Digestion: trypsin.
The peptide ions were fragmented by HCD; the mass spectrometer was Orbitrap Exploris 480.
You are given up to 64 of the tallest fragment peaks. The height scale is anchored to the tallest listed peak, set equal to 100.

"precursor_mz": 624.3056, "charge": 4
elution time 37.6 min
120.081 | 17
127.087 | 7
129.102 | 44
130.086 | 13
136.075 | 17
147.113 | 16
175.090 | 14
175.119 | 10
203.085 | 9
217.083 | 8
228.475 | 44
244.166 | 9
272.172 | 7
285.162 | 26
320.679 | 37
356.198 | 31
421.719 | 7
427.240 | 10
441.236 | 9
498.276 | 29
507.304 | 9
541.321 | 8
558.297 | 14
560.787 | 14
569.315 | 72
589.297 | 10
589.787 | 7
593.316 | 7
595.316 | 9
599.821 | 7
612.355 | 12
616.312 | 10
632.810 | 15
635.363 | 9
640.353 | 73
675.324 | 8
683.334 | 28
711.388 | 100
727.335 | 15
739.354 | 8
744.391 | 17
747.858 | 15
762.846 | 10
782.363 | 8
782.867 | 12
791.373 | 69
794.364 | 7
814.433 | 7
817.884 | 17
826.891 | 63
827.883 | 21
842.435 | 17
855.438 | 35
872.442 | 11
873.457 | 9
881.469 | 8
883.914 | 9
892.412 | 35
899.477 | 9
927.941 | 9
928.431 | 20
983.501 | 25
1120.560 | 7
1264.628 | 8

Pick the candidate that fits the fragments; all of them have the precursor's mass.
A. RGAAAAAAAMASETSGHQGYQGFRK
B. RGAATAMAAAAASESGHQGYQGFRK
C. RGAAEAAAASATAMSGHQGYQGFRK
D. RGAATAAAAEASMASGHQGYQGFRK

A fits best.

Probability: 99%
Ions assigned: y1 at 147.113 | y4 at 507.304 | y5 at 635.363 | y7 at 855.438 | y8 at 983.501 | y9 at 1120.560 | y9^2 at 560.787 | y10^2 at 589.297 | y11 at 1264.628 | y11^2 at 632.810 | y12^2 at 683.334 | y13^2 at 747.858 | y14^2 at 791.373 | y15^2 at 826.891 | y16^2 at 892.412 | y17^2 at 927.941 | b3 at 285.162 | b4 at 356.198 | b5 at 427.240 | b6 at 498.276 | b7 at 569.315 | b8 at 640.353 | b8^2 at 320.679 | b9 at 711.388 | b10 at 842.435 | b10^2 at 421.719 | y1-H2O at 129.102 | y1-NH3 at 130.086 | y13-NH3^2 at 739.354 | y14-H2O^2 at 782.363 | y14-NH3^2 at 782.867 | y15-H2O^2 at 817.884 | a7 at 541.321 | a8 at 612.355 | a10 at 814.433 | internal AM-CO at 175.090 | internal AM at 203.085 | internal SE at 217.083 | immonium F at 120.081 | immonium Y at 136.075